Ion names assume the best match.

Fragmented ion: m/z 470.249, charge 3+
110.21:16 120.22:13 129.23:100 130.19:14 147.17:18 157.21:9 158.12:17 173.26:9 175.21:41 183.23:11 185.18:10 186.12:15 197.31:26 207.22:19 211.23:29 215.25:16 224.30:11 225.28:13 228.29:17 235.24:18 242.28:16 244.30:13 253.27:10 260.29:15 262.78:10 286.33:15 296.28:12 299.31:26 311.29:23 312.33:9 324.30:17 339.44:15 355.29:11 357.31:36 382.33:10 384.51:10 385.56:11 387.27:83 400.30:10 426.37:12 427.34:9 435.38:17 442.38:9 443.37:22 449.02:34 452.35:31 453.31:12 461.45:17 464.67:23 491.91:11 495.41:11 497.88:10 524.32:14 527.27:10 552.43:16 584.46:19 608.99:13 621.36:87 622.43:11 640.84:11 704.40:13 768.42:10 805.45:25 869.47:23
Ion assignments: 175.21 -> y1 +R, 387.27 -> y3 +PD, 524.32 -> y4 +H, 621.36 -> y5 +P, 768.42 -> y6 +M[Oxidation], 869.47 -> y7 +T, 435.38 -> y7++, 491.91 -> y8++ +L, 527.27 -> y9++ +A, 584.46 -> y10++ +N, 640.84 -> y11++ +L, 242.28 -> b2 +KL, 443.37 -> b8++, 157.21 -> y1-H2O, 158.12 -> y1-NH3, 224.30 -> b2-H2O, 110.21 -> imm(H), 622.43 -> y5 iso1
Match: KLNALTM[Oxidation]PHPDR, 98%
PTMs: oxidation on M7
Calculated monoisotopic mass: 1407.7293 Da
Intensity explained: 35%
Backbone bonds with an ion: 10 of 11
Residues the ladder does not order: P10-D11

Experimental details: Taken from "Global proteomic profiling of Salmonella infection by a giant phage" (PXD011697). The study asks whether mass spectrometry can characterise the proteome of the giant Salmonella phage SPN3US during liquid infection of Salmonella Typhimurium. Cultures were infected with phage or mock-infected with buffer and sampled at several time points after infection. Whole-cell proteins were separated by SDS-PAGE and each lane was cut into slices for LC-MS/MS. Conditions of this sample: organism: Salmonella enterica serovar Typhimurium; material: cells; medium: M9CA medium with glucose. Protease: trypsin. MS instrument: Orbitrap Fusion Lumos. The fragment scans are low resolution (about ±0.5 m/z).